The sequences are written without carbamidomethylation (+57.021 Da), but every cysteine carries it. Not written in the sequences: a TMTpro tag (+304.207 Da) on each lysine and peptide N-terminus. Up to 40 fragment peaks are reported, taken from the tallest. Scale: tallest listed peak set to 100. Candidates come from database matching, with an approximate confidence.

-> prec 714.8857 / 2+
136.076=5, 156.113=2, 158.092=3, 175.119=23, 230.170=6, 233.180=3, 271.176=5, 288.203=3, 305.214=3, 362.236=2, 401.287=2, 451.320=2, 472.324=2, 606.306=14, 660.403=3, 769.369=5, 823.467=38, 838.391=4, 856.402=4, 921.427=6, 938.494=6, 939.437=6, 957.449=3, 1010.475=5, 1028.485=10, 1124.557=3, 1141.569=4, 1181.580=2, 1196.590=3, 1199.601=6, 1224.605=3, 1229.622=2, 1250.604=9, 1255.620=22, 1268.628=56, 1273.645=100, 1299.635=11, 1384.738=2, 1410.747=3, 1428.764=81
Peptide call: GEDYSTAILR
Conf.: secure, 99%
Mods: only the fixed ones
Elemental formula: C56[13C]7H102N14[15N]2O21
Monoisotopic mass: 1427.7581 Da
Intensity explained: 49%
Bond coverage: 9 of 9
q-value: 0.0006
From protein: Transitional endoplasmic reticulum ATPase (LOC103049372, A0A9F5J2X7)
Location: 17-26
Organism: Python bivittatus
Order not shown by the fragments: none
Explained peaks: 1428.764 parent; 823.467 y7; 175.119 y1; 606.306 b3; 1028.485 b7; 939.437 b6-18; 938.494 y8; 769.369 b4; 271.176 y2-17; 1010.475 b7-18; 136.076 imm. Y; 1141.569 b8; 856.402 b5; 838.391 b5-18; 957.449 b6; 158.092 y1-17; 288.203 y2; 660.403 y6; 305.214 tag ion; 472.324 y4; 362.236 b1; 401.287 y3

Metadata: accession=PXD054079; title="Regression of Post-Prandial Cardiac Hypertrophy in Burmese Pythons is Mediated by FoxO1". The sample derives from Python bivittatus. Conditions of this sample: material: heart ventricle tissue; mixed: pooled feeding timepoints (TMT multiplex). Peptides were generated by digestion with trypsin. The mass spectrometer used for acquisition was Q Exactive HF-X. Where isotope peaks gave a fragment's charge, it was converted to its singly charged m/z.